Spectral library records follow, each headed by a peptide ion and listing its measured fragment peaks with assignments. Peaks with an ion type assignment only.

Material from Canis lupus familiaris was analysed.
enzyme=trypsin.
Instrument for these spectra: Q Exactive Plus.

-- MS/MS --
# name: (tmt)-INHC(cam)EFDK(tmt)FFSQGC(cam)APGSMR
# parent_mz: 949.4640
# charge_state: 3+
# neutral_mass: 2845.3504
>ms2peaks
110.072 (31) imm. H
120.081 (12) imm. F
175.119 (25) y1+
230.170 (100) whole tag
242.113 (5) int(PGS)
252.108 (6) int(NH)
315.259 (18) a1+
343.254 (18) b1+
457.298 (13) b2+
530.240 (11) y5-NH3+
547.265 (14) y5+
566.362 (8) a3+
594.354 (11) b3+
618.303 (5) y6+
751.892 (5) b8++
778.326 (5) y7+
825.426 (5) b9++
835.351 (8) y8+
851.421 (24) y13++
883.425 (6) b5+
898.957 (7) b10++
943.452 (6) precursor-H2O+++
943.789 (15) precursor-NH3+++
982.482 (6) y15++
1050.440 (11) y10+
1127.005 (5) y17++
1145.523 (15) b7+
1150.550 (7) b15++
1197.510 (7) y11+
1252.543 (6) y19++
1344.590 (10) y12+
Reliability: probable

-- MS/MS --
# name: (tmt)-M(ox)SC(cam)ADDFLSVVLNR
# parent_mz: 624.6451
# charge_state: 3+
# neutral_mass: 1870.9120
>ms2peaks
112.087 (3) imm. R-NH3
120.081 (100) imm. F
133.043 (2) imm. C(cam)
158.093 (3) y1-NH3+
159.113 (9) int(SV-CO)
171.149 (2) int(VV-CO)
175.119 (17) y1+
185.165 (2) int(VL-CO)
187.071 (3) int(AD)
187.108 (8) int(SV)
199.144 (2) int(VV)
201.123 (3) int(LS)
213.160 (2) int(VL)
228.134 (2) int(LN)
230.170 (3) whole tag
231.061 (3) int(DD)
272.135 (12) y2-NH3+
286.176 (7) int(SVV)
289.162 (8) y2+
302.098 (3) int(ADD)
377.205 (6) b1+
385.219 (6) y3-NH3+
402.246 (14) y3+
464.238 (5) b2+
484.288 (2) y4-NH3+
501.314 (29) y4+
560.268 (3) b3-CH4SO+
600.382 (17) y5+
670.392 (3) y6-NH3+
687.414 (58) y6+
695.304 (6) b4+
746.335 (6) b5-CH4SO+
782.484 (2) y7-H2O+
800.497 (15) y7+
810.333 (6) b5+
861.360 (31) b6-CH4SO+
925.358 (39) b6+
947.567 (2) y8+
1008.428 (7) b7-CH4SO+
1044.438 (2) a7+
1072.426 (13) b7+
1254.540 (3) b9-H2O+
Reliability: confident